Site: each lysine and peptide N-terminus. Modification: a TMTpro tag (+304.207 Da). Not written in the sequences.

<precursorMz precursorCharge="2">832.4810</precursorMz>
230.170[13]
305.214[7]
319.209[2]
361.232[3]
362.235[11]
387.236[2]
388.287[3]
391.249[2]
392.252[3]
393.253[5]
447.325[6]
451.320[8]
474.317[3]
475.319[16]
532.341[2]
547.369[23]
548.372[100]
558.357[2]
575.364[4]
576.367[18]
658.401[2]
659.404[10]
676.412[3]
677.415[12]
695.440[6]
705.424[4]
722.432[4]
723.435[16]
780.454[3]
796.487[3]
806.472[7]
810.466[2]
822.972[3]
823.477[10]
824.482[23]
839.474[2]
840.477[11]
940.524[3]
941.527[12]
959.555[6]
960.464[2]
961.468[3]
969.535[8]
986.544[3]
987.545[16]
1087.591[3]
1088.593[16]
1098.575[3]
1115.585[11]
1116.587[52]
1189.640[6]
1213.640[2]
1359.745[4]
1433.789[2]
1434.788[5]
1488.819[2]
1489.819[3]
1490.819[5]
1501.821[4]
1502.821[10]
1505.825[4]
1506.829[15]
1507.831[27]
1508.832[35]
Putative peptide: GLTFTYEPK
Probability: 99%
Could also be: -
Modifications: only the fixed ones; Elemental formula: C66[13C]14H124N12[15N]4O21; Precursor mass error: -0.2 ppm; Backbone bonds with an ion: 8 of 8; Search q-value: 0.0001; Measured neutral mass: 1662.947 Da
Peaks accounted for: cleaved tag (305.21), b1 (362.24), a2 (447.33), y1 (451.32), b2 (475.32), y2 (548.37), b3-H2O (558.36), b3 (576.37), y3-H2O (659.40), y3 (677.42), a4 (695.44), b4-H2O (705.42), b4 (723.44), a5 (796.49), b5-H2O (806.47), prec-H2O^2 (823.48), b5 (824.48), y4 (840.48), y5 (941.53), a6 (959.56), b6-H2O (969.54), b6 (987.55), y6 (1088.59), b7-H2O (1098.58), b7 (1116.59), y7 (1189.64), b8 (1213.64)

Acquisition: Cleavage enzyme: trypsin. Measured on Orbitrap Fusion Lumos.